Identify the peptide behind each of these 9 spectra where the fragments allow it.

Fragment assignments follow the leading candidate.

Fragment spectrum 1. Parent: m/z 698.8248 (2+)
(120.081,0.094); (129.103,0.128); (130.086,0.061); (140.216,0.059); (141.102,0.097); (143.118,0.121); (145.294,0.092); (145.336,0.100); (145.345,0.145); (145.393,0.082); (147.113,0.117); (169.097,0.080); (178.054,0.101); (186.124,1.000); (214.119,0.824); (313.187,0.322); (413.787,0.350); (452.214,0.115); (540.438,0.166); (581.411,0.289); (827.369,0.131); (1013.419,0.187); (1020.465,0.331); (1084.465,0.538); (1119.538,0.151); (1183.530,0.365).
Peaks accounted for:
y1 +K	147.113
y3 +SW(+31.99)	452.214
y8	1013.419
y9 +A	1084.465
y10 +V	1183.530
b2 +NV	214.119
b3 +V	313.187
y1-H2O	129.103
y1-NH3	130.086
y9-CH4SO	1020.465
y10-CH4SO	1119.538
a2	186.124
Proposed peptides:
* NVVAGEVEM(+15.99)SW(+31.99)K | good, 85%
Elemental formula: C59H93N15O22S | Error: +0.7 ppm | Source protein: Villin-1 (VIL1, P09327) | Protein positions: 147-158

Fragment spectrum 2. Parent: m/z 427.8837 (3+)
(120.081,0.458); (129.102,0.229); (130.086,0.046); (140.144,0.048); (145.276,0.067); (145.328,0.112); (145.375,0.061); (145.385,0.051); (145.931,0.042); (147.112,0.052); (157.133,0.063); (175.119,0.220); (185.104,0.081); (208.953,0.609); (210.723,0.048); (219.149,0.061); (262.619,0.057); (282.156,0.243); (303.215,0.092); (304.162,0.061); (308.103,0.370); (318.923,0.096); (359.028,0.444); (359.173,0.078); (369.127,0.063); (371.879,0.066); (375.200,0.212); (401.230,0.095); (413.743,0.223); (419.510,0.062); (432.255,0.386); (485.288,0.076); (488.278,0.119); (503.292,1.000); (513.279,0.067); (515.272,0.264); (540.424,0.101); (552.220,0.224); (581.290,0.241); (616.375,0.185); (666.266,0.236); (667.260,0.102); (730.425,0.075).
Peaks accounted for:
y1 +K	147.112
y2 +R	303.215
y3 +E	432.255
y4 +A	503.292
y5 +L	616.375
y6 +N	730.425
b2 +C(+47.98)R	308.103
b4 +PF	552.220
b5 +N	666.266
y1-H2O	129.102
y1-NH3	130.086
y4-H2O	485.288
PFN internal	359.173
FNL internal	375.200
RPF internal	401.230
RPFN internal	515.272
immonium F	120.081
Proposed peptides:
* C(+47.98)RPFNLAERK | good, 85%
Elemental formula: C53H88N18O17S | Error: -0.2 ppm | Source protein: Kinesin-like protein KIF11 (KIF11, P52732) | Protein positions: 25-34

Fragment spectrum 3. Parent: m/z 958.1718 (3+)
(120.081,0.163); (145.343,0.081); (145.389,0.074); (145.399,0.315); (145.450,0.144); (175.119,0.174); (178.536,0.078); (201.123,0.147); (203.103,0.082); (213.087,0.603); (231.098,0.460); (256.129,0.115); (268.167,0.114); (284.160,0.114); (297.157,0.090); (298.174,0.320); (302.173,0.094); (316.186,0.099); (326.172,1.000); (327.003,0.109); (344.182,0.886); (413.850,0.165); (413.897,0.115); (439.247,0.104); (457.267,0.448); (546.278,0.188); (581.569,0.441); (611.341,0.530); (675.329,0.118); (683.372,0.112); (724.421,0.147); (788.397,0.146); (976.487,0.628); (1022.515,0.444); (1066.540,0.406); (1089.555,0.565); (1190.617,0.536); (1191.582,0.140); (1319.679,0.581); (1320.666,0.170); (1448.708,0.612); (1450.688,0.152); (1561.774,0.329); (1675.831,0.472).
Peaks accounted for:
y1 +R	175.119
y4 +YAH	546.278
y5 +E	675.329
y6 +L	788.397
y8 +ST	976.487
y10 +TL	1190.617
y12 +EE	1448.708
y13 +L	1561.774
y14 +N	1675.831
y18++	1022.515
b2 +(+42.01)-TS	231.098
b3 +I	344.182
b4 +I	457.267
b2-H2O	213.087
b3-H2O	326.172
b6-H2O	611.341
b7-H2O	724.421
a2	203.103
a3	316.186
SI internal	201.123
SPA internal	256.129
TIS-H2O internal	284.160
ISP internal	298.174
TIS internal	302.173
Proposed peptides:
* (+42.01)-TSIIATISPASLNLEETLSTLEYAHR | good, 90%
Elemental formula: C126H206N32O44 | Error: +2.4 ppm | Source protein: Kinesin-like protein KIF11 (KIF11, P52732) | Protein positions: 330-355

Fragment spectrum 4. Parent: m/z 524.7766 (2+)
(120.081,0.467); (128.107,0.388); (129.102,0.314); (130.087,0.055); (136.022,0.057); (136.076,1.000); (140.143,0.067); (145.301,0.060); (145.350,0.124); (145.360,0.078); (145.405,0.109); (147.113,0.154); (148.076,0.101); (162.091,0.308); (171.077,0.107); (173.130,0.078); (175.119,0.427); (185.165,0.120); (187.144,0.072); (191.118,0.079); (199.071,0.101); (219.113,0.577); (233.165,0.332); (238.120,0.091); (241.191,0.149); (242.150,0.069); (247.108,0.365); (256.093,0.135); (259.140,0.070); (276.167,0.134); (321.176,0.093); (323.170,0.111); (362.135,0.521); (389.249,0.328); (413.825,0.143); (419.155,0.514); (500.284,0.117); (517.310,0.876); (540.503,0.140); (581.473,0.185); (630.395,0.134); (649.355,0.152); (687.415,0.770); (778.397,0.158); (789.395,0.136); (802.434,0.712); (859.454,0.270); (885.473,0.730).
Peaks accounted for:
y1 +R	175.119
y2 +T	276.167
y3 +L	389.249
y4 +Q	517.310
y5 +I	630.395
y6 +G	687.415
y7 +D	802.434
y8 +G	859.454
b2 +(+26.02)-YG	247.108
b3 +D	362.135
b4 +G	419.155
y2-NH3	259.140
y4-NH3	500.284
a1	162.091
a2	219.113
IQ internal	242.150
immonium Y	136.076
Proposed peptides:
* (+26.02)-YGDGIQLTR | good, 90%
Error: +3.6 ppm | Source protein: Desmoplakin (DSP, P15924) | Protein positions: 95-103

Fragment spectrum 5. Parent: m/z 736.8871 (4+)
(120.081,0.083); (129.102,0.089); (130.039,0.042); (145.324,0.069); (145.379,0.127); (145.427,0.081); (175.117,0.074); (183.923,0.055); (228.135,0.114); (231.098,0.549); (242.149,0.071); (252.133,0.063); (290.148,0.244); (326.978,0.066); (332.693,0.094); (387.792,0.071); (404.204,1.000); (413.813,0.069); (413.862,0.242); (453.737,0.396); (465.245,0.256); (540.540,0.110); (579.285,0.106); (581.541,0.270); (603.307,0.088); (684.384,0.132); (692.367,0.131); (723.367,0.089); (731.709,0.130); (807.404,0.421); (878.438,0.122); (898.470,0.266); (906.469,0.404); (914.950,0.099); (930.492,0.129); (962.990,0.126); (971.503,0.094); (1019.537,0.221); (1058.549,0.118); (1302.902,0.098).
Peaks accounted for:
y1 +R	175.117
y4 +FEQ	579.285
y4++	290.148
y5 +I	692.367
y6 +D	807.404
y6++	404.204
y8 +VL	1019.537
b7-NH3	723.367
immonium F	120.081
Proposed peptides:
* LAQAREALALEEN(+0.98)ATSQKVLDIFEQR | speculative, 30%
* LAQAREALALEENATSQKVLDIFEQR picked at isotope +1 | speculative, 15%
* LAQAREALALEENATSQ(+0.98)KVLDIFEQR | speculative, 5%

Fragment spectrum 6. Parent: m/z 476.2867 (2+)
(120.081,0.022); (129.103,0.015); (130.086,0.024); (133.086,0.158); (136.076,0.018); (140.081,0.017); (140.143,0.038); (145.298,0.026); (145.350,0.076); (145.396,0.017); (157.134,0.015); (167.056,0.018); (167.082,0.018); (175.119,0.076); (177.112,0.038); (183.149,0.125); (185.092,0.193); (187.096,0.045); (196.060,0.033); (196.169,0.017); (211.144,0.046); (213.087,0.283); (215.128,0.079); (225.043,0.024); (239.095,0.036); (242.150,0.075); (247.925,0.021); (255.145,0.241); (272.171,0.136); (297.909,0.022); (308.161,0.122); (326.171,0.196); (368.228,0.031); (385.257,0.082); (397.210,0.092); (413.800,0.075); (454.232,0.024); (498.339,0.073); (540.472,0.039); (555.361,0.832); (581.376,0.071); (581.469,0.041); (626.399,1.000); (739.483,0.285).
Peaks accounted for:
y1 +R	175.119
y2 +P	272.171
y3 +I	385.257
y4 +I	498.339
y5 +G	555.361
y6 +A	626.399
y7 +L	739.483
b2 +DP	213.087
b3 +L	326.171
b4 +A	397.210
b5 +G	454.232
y2-NH3	255.145
y3-NH3	368.228
b3-H2O	308.161
a2	185.092
PL-CO internal	183.149
PL internal	211.144
LAG internal	242.150
Proposed peptides:
* DPLAGIIPR | firm, 99%
Elemental formula: C43H74N12O12 | Error: +4.1 ppm | Source protein: Kinesin-like protein KIF11 (KIF11, P52732) | Protein positions: 130-138

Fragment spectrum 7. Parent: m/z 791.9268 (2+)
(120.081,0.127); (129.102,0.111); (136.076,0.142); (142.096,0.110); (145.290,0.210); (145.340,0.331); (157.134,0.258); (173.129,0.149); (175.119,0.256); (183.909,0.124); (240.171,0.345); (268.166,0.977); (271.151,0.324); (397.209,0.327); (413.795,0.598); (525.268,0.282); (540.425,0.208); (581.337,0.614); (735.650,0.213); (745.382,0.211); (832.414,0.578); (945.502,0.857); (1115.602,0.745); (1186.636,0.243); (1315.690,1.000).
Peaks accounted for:
y1 +R	175.119
y6	745.382
y7 +S	832.414
y8 +L	945.502
y10 +GI	1115.602
y11 +A	1186.636
y12 +E	1315.690
b2 +(+26.02)-LQ	268.166
b3 +E	397.209
b5 +AG	525.268
a2	240.171
Proposed peptides:
* (+26.02)-LQEAGILSAEELQR | fair, 80%

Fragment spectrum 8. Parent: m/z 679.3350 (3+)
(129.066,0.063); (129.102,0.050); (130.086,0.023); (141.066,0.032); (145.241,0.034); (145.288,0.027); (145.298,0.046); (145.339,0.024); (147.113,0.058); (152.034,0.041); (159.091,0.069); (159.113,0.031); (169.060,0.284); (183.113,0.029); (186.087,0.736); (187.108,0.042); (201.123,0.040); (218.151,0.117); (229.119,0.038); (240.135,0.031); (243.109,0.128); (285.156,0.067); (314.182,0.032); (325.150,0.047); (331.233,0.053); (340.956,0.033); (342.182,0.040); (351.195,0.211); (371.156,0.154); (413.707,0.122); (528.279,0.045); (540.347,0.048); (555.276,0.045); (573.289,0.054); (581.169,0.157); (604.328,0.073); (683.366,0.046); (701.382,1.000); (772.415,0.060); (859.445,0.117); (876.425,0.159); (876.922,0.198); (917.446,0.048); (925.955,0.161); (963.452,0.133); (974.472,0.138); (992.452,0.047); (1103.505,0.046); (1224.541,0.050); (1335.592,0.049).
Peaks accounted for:
y1 +K	147.113
y2 +A	218.151
y3 +L	331.233
y6 +GTD	604.328
y7 +P	701.382
y7++	351.195
y8 +A	772.415
y9 +S	859.445
y10 +D	974.472
y18++	876.425
y19++ +V	925.955
b2 +GQ	186.087
b3 +V	285.156
b4 +G	342.182
b10	963.452
y1-H2O	129.102
y1-NH3	130.086
y2-NH3	201.123
y7-H2O	683.366
y11-H2O++	528.279
y19-NH3++	917.446
b2-NH3	169.060
b4-NH3	325.150
a4	314.182
VS-CO internal	159.113
VS internal	187.108
DL internal	229.119
GGQ internal	243.109
DSAP internal	371.156
PGTDLA internal	555.276
y18++ isotope	876.922
Proposed peptides:
* GQVGGQVSVEVDSAPGTDLAK plus a sodium ion in place of a proton (+21.982 Da), site not determined | good, 90%
Source protein: Keratin, type I cytoskeletal 19 (KRT19, P08727) | Protein positions: 227-247

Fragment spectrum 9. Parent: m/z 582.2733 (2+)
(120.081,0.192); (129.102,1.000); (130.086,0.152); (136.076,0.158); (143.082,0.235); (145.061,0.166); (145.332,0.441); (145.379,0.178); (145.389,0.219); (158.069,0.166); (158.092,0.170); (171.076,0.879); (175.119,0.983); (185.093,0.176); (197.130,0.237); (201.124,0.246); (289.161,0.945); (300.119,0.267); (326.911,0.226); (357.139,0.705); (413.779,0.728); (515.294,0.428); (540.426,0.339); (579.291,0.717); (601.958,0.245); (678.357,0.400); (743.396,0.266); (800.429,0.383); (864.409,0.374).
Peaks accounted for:
y1 +R	175.119
y5	579.291
y6 +V	678.357
b2 +(+26.02)-SG	171.076
b3 +E	300.119
b4 +G	357.139
y1-NH3	158.092
y5-CH4SO	515.294
y8-CH4SO	800.429
a2	143.082
SG internal	145.061
Proposed peptides:
* (+26.02)-SGEGEVSGLM(+15.99)R | good, 85%
Error: +2.8 ppm | Source protein: Transcription intermediary factor 1-beta (TRIM28, Q13263) | Protein positions: 473-483

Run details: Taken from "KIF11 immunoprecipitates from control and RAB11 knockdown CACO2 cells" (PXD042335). This sample is of Homo sapiens origin. The study maps proteins associated with the motor protein KIF11 in intestinal epithelial Caco2 cells with or without RAB11 knockdown. KIF11 was immunoprecipitated from control and RAB11 knockdown cells, and no-antibody immunoprecipitations served as background controls. Recorded for this sample: strain: Caco2; material: cell lysate immunoprecipitate; genotype: control; treatment: anti-KIF11 immunoprecipitation. The protease here was trypsin. Instrument: Q Exactive HF; fragmentation: HCD.